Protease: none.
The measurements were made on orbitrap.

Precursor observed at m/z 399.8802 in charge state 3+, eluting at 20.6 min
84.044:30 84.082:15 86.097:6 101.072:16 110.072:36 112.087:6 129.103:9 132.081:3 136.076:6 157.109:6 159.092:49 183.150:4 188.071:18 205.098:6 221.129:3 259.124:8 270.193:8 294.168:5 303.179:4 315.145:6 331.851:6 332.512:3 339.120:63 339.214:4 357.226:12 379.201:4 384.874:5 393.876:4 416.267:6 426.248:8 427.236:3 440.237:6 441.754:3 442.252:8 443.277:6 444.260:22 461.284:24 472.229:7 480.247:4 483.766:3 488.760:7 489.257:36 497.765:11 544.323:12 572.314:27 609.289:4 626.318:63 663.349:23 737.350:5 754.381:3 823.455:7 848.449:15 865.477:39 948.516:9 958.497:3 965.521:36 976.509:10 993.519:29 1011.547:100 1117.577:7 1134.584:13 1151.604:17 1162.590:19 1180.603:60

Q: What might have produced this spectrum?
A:
1. RLSSQHRQW (0.99)

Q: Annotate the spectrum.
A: imm(Q-NH3) (84.044) | imm(L/I) (86.097) | imm(Q) (101.072) | imm(H) (110.072) | imm(R-NH3) (112.087) | imm(W) (159.092) | y1 (205.098) | b2 (270.193) | HR internal (294.168) | y2-H2O (315.145) | b3-H2O (339.214) | b3 (357.226) | parent-H2O+++ (393.876) | b4-H2O (426.248) | b4-NH3 (427.236) | b4 (444.260) | y3-NH3 (472.229) | b8-NH3++ (488.760) | y3 (489.257) | a5 (544.323) | b5 (572.314) | y4-NH3 (609.289) | y4 (626.318) | y5-NH3 (737.350) | y5 (754.381) | b7-NH3 (848.449) | b7 (865.477) | b8-NH3 (976.509)

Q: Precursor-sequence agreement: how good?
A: Calculated m/z: 399.8794; error: +2.1 ppm.

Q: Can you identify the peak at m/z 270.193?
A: The peak at m/z 270.193 is assigned to b2, which represents the first 2 residues (RL), charge 1+.

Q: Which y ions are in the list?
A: y1, y3, y4 and y5.

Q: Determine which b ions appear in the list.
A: b2, b3, b4, b5 and b7.